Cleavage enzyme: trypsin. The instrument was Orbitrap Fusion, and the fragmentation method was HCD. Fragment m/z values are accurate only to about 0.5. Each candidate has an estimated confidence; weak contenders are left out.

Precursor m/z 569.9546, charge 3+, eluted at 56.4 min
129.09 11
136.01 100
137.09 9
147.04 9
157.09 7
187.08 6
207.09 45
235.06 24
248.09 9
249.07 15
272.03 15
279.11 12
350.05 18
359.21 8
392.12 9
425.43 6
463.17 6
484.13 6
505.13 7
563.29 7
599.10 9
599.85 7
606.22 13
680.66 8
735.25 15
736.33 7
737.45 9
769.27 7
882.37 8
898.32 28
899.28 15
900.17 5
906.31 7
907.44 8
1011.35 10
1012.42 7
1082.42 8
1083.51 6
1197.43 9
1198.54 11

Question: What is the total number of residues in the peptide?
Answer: A total of 14 residues.

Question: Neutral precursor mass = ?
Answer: 1706.842 Da = 3 × (m/z − 1.00728).

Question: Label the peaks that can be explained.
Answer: [(147.04, "y1+"), (248.09, "y2+"), (505.13, "y4+"), (606.22, "y5+"), (735.25, "y6+"), (898.32, "y7+"), (1011.35, "y8+"), (1082.42, "y9+"), (1197.43, "y10+"), (599.10, "y10++"), (680.66, "y11++"), (737.45, "y12++"), (235.06, "b2+"), (207.09, "a2+"), (136.01, "Imm-Y"), (736.33, "y6+ iso1"), (899.28, "y7+ iso1"), (1012.42, "y8+ iso1"), (1083.51, "y9+ iso1")]

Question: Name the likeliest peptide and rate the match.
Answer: YALYDALYETKETK (99%)